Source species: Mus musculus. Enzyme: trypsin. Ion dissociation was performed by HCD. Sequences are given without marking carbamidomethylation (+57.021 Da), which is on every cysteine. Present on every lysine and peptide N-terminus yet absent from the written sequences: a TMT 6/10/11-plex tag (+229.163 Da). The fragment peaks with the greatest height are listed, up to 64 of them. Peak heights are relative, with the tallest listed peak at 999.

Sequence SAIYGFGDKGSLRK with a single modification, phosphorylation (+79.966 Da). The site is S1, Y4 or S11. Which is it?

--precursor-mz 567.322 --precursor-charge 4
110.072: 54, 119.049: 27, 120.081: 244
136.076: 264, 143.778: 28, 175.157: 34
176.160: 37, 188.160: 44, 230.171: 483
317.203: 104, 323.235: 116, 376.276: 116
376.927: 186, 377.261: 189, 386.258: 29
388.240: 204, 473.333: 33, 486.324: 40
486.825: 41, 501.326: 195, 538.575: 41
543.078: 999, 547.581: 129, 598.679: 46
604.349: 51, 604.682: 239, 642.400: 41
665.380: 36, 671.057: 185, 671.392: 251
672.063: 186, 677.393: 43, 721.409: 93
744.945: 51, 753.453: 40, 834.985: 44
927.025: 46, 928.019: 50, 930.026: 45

Localized to S11: SAIYGFGDKGS(ph)LRK. Ion evidence (y7^2 at 671.392 and b5 at 721.409) fits S11, not Y4. Localization to S11 is in line with b2 at 388.240, b3 at 501.326 and y7^2 at 671.392; localization to S1 is not.

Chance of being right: 0.99
Fragment assignments:
F immonium 120.08
Y immonium 136.08
intact tag 230.17
b1 317.20
y3^2 323.24
y1 376.28
y5-H3PO4^2 386.26
b2 388.24
a3 473.33
b3 501.33
y7^2 671.39
b5 721.41